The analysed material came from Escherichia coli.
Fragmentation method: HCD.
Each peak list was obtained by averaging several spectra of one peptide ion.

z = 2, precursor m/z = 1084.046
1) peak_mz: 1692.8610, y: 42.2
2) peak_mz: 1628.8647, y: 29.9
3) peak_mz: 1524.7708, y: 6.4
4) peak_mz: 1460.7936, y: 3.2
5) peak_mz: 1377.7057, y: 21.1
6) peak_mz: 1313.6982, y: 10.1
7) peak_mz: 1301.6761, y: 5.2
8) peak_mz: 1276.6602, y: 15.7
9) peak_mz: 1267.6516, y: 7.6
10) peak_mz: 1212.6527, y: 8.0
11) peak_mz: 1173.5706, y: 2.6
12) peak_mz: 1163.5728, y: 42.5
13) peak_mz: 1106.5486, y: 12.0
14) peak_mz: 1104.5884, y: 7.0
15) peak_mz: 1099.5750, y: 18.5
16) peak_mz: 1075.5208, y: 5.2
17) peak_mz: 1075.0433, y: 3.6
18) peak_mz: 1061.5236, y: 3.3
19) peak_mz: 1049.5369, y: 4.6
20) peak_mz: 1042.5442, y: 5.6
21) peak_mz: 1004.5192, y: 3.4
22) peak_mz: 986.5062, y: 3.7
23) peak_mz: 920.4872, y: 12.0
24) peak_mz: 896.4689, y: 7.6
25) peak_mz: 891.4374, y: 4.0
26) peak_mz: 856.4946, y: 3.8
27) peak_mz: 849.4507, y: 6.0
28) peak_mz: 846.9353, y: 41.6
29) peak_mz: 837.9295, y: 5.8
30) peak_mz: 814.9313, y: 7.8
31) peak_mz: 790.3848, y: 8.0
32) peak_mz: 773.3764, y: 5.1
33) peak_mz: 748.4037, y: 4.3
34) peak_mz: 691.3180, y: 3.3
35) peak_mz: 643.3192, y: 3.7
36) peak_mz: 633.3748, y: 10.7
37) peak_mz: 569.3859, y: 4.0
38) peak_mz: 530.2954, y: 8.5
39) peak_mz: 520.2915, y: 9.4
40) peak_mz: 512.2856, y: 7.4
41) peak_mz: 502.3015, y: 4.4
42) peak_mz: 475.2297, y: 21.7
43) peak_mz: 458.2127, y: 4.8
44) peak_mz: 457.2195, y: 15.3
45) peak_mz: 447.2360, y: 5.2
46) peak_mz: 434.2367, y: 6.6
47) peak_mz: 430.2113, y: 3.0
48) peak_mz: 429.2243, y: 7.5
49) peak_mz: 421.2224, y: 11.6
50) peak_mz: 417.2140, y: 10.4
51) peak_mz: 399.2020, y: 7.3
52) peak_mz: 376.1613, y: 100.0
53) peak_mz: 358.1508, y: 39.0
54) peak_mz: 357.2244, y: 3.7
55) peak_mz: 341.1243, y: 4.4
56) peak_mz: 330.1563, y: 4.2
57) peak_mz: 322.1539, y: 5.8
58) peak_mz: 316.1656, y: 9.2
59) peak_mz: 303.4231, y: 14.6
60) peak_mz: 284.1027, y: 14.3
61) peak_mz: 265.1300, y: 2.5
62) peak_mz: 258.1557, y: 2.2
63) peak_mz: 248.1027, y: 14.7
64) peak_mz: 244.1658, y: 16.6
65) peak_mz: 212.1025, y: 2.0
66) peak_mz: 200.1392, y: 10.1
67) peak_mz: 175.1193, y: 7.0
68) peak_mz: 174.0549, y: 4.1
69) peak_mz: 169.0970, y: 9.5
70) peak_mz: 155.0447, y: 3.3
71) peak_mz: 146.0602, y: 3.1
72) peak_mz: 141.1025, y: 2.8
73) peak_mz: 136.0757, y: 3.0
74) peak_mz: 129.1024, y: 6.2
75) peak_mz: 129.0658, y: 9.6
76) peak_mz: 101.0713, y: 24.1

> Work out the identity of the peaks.
- 175.1193: y1 +R
- 322.1539: y2 +M(ox)
- 421.2224: y3 +V
- 520.2915: y4 +V
- 633.3748: y5 +I
- 748.4037: y6 +D
- 849.4507: y7 +T
- 920.4872: y8 +A
- 1049.5369: y9 +E
- 1106.5486: y10 +G
- 1163.5728: y11 +G
- 1276.6602: y12 +L
- 1377.7057: y13 +T
- 1524.7708: y14 +F
- 1692.8610: y16 +PA
- 846.9353: y16++
- 896.4689: y17++ +V
- 248.1027: b2 +GW(kyn)
- 376.1613: b3 +Q
- 475.2297: b4 +V
- 643.3192: b6 +PA
- 790.3848: b7 +F
- 891.4374: b8 +T
- 1004.5192: b9 +L
- 258.1557: y2-CH4SO
- 357.2244: y3-CH4SO
- 856.4946: y8-CH4SO
- 1042.5442: y10-CH4SO
- 1099.5750: y11-CH4SO
- 1212.6527: y12-CH4SO
- 1313.6982: y13-CH4SO
- 1628.8647: y16-CH4SO
- 814.9313: y16-CH4SO++
- 837.9295: y16-H2O++
- 358.1508: b3-H2O
- 457.2195: b4-H2O
- 986.5062: b9-H2O
- 447.2360: a4
- 1075.0433: p-H2O++
- 141.1025: int PA-CO
- 169.0970: int PA
- 316.1656: int PAF
- 417.2140: int PAFT
- 530.2954: int PAFTL
- 101.0713: immonium Q

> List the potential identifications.
GW(kyn)QVPAFTLGGEATDIVVM(ox)R (prob. 99%)

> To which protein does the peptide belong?
Glutamate decarboxylase alpha (gadA, P69908), residues 403 to 422 (not unique: other genes encoding it, 1).

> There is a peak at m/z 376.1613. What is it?
m/z 376.1613 is labelled b3, which refers to the first 3 residues (GWQ), charge 1+.